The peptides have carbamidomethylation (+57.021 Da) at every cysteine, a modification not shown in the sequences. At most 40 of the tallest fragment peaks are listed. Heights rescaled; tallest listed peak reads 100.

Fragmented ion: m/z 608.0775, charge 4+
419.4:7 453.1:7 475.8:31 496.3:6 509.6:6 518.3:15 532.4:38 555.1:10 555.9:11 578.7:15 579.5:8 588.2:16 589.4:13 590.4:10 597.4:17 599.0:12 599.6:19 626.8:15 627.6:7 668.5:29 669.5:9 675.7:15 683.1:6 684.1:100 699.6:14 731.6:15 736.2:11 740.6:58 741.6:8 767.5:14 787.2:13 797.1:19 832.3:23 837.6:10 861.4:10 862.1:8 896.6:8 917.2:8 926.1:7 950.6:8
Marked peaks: 496.3 (y5), 597.4 (y6), 668.5 (y7), 767.5 (y8), 896.6 (y9), 626.8 (y12 2+), 684.1 (y13 2+), 740.6 (y14 2+), 797.1 (y15 2+), 926.1 (y17 2+), 837.6 (b7), 419.4 (b7 2+), 950.6 (b8), 475.8 (b8 2+), 532.4 (b9 2+), 699.6 (b12 2+), 832.3 (b14 2+), 588.2 (b15 3+), 917.2 (b16 2+ or y17-H2O 2+), 669.5 (y7 isotope)
First choice: SK(+8)HFAEELLNGYK(+8)EVATNAGVK(+8) - 0.99
Monoisotopic mass: 2428.2813 Da
Mass error: -0.2 ppm
Intensity explained: 67%
Bond coverage: 11 of 21
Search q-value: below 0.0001
Protein's organism: Staphylococcus aureus
Order not shown by the fragments: S1-A5, G11-Y12, N18-K22

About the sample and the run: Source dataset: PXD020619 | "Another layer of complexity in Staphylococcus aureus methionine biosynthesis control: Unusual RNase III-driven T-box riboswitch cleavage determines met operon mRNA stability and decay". Source species: Staphylococcus aureus subsp. aureus str. Newman. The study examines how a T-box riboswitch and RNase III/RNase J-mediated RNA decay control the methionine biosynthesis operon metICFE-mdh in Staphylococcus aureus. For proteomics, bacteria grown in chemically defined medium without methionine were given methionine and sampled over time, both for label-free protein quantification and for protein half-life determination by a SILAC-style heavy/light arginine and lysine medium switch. The peptides result from digestion with trypsin. Peptide fragmentation: CID. Expect fragment mass errors of up to 0.5 m/z.